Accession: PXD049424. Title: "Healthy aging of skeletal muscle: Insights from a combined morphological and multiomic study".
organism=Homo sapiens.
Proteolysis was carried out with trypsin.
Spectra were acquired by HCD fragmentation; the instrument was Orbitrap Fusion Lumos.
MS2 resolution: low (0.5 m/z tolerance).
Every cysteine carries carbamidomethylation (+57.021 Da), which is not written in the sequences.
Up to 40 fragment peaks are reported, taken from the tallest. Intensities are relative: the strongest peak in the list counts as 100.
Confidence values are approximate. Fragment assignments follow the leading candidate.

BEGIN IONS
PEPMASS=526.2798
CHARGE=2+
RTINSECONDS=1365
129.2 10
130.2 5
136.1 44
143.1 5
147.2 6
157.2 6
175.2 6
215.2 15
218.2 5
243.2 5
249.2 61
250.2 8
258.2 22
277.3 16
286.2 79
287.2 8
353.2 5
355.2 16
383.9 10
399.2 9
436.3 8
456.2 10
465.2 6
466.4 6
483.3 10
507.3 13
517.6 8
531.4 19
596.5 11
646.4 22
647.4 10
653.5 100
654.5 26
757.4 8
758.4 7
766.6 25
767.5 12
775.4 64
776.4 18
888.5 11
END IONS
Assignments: 653.5 is y6, 286.2 is b3, 654.5 is y6 isotope, 766.6 is y7, 258.2 is a3, 355.2 is y3, 215.2 is b2, 767.5 is y7 isotope, 596.5 is y5, 888.5 is b9-NH3, 456.2 is b5, 483.3 is y4, 129.2 is y1-H2O, 383.9 is y7++, 399.2 is b4, 517.6 is parent-H2O++, 466.4 is y4-NH3, 465.2 is y4-H2O, 147.2 is y1, 218.2 is y2
Best hit: [Formyl]-ADAIGIQHAK - 0.85; else anything else - 0.15
Modified residues: formylation on the N-terminus; Calculated mass: 1050.5458 Da; Precursor mass error: -0.7 ppm; Share of listed intensity explained: 54%; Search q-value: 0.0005; Source protein: Nebulin (NEB, P20929); Measured neutral mass: 1050.545 Da